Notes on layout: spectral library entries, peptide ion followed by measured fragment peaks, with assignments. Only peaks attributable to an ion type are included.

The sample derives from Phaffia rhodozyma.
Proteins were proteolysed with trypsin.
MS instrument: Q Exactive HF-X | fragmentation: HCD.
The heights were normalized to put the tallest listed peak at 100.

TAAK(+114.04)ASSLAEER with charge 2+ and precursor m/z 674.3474
m/z 145.097: 22 "a2"; m/z 155.082: 21 "b2-H2O"; m/z 173.092: 39 "b2"; m/z 175.119: 26 "y1"; m/z 244.129: 11 "b3";
m/z 304.161: 12 "y2"; m/z 385.219: 11 "internal AAK(+114.04)"; m/z 401.202: 18 "internal SLAE"; m/z 486.267: 11 "b4"; m/z 504.241: 10 "y4";
m/z 552.787: 20 "y9++"; m/z 579.789: 17 "y10-NH3++"; m/z 588.305: 24 "y10++"; m/z 617.326: 26 "y5"; m/z 704.357: 17 "y6";
m/z 791.389: 60 "y7"; m/z 862.424: 100 "y8"; m/z 1104.562: 14 "y9"
Chance of being right: 0.99

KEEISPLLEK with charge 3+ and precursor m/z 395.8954
m/z 129.102: 98 "y1-H2O"; m/z 130.086: 30 "y1-NH3"; m/z 147.113: 100 "y1"; m/z 240.134: 31 "b2-H2O"; m/z 258.145: 62 "b2";
m/z 276.155: 27 "y2"; m/z 300.192: 58 "y5++"; m/z 389.240: 65 "y3"; m/z 500.269: 44 "b4"; m/z 502.322: 43 "y4";
m/z 569.291: 26 "b5-H2O"; m/z 599.375: 67 "y5"
Chance of being right: 0.99

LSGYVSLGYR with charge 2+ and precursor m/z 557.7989
m/z 136.076: 100 "Imm-Y"; m/z 173.128: 48 "a2"; m/z 175.119: 49 "y1"; m/z 201.123: 60 "b2"; m/z 240.134: 19 "b3-H2O";
m/z 308.124: 17 "internal SGY"; m/z 595.319: 56 "y5"; m/z 694.389: 52 "y6"; m/z 914.472: 55 "y8"; m/z 1001.507: 50 "y9"
Chance of being right: 0.99

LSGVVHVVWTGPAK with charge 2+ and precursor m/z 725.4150
m/z 110.072: 28 "Imm-H"; m/z 129.102: 39 "y1-H2O"; m/z 130.086: 19 "y1-NH3"; m/z 147.113: 31 "y1"; m/z 171.149: 10 "internal VV-CO";
m/z 173.129: 51 "a2"; m/z 199.144: 11 "internal VV"; m/z 201.123: 71 "b2"; m/z 209.140: 11 "internal VH-CO"; m/z 237.135: 40 "internal VH";
m/z 240.134: 36 "b3-H2O"; m/z 244.129: 28 "internal SGV"; m/z 256.166: 17 "internal GVV"; m/z 258.145: 35 "b3"; m/z 315.202: 48 "y3";
m/z 329.218: 68 "a4"; m/z 336.203: 20 "internal VVH"; m/z 343.197: 23 "internal SGVV"; m/z 357.213: 55 "b4"; m/z 372.223: 55 "y4";
m/z 428.286: 13 "a5"; m/z 456.281: 19 "b5"; m/z 473.271: 38 "y5"; m/z 497.777: 56 "y9++"; m/z 547.310: 27 "y10++";
m/z 565.345: 16 "a6"; m/z 593.341: 40 "b6"; m/z 625.356: 26 "y12++"; m/z 659.351: 50 "y6"; m/z 668.871: 23 "y13++";
m/z 669.375: 24 "y13++ isotope"; m/z 692.408: 35 "b7"; m/z 716.411: 14 "precursor-H2O++"; m/z 758.420: 82 "y7"; m/z 791.476: 23 "b8";
m/z 857.489: 72 "y8"; m/z 977.555: 11 "b9"; m/z 994.547: 100 "y9"; m/z 1093.615: 47 "y10"
Chance of being right: 0.99

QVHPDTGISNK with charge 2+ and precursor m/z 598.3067
m/z 110.072: 57 "Imm-H"; m/z 129.102: 50 "y1-H2O"; m/z 130.086: 11 "y1-NH3"; m/z 147.113: 14 "y1"; m/z 200.139: 23 "a2";
m/z 210.124: 22 "b2-H2O"; m/z 244.129: 29 "y2-NH3"; m/z 261.156: 17 "y2"; m/z 347.182: 33 "b3-H2O"; m/z 348.166: 32 "b3-NH3";
m/z 365.193: 37 "b3"; m/z 416.213: 6 "y8++"; m/z 475.741: 11 "y9-H2O++"; m/z 484.743: 42 "y9++"; m/z 589.302: 44 "precursor-H2O++";
m/z 589.796: 52 "precursor-NH3++"; m/z 619.341: 23 "y6"; m/z 718.316: 8 "b7-NH3"; m/z 734.365: 9 "y7"; m/z 831.419: 100 "y8";
m/z 950.466: 8 "y9-H2O"; m/z 968.480: 18 "y9"
Chance of being right: 0.99